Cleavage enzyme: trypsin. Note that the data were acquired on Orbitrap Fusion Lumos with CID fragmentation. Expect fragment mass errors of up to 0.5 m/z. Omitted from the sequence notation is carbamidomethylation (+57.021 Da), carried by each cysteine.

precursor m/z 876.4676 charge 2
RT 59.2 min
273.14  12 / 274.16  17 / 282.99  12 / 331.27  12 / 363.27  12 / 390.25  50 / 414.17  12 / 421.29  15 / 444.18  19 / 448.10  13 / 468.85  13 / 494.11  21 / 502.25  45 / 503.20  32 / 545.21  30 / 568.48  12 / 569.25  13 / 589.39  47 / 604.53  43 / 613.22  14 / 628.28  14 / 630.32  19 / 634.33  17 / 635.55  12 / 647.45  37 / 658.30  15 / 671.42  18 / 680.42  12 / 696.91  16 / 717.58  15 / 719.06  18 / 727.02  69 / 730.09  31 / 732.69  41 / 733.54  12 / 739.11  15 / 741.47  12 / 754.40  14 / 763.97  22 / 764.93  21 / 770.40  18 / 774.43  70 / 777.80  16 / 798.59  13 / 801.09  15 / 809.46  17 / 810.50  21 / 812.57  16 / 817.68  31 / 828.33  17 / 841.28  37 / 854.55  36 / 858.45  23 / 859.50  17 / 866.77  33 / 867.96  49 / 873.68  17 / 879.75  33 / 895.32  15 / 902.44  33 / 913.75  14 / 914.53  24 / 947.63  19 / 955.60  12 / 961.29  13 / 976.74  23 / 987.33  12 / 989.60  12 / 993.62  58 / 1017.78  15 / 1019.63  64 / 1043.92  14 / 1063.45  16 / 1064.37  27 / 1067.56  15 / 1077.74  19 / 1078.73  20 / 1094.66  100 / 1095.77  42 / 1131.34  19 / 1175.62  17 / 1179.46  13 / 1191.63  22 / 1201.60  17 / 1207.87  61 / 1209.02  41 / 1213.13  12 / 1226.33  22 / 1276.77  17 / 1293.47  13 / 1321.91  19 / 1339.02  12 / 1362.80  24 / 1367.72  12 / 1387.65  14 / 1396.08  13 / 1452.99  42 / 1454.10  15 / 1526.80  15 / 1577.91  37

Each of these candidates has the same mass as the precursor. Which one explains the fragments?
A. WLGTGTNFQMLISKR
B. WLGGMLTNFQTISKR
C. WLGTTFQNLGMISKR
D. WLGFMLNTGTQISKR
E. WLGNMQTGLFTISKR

Answer: B

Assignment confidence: 99%
Explained peaks:
1094.66,y9
727.02,y13++
1207.87,y10
993.62,y8
390.25,y3
867.96,p-H2O++
604.53,y5
1452.99,y13
1095.77,y9 isotope
1209.02,y10 isotope
732.69,y6
1577.91,b14
879.75,y7
545.21,b5
1362.80,b12
873.68,b8
658.30,b6
1454.10,y13 isotope
733.54,y6 isotope
1339.02,y11
741.47,b7-H2O
414.17,b4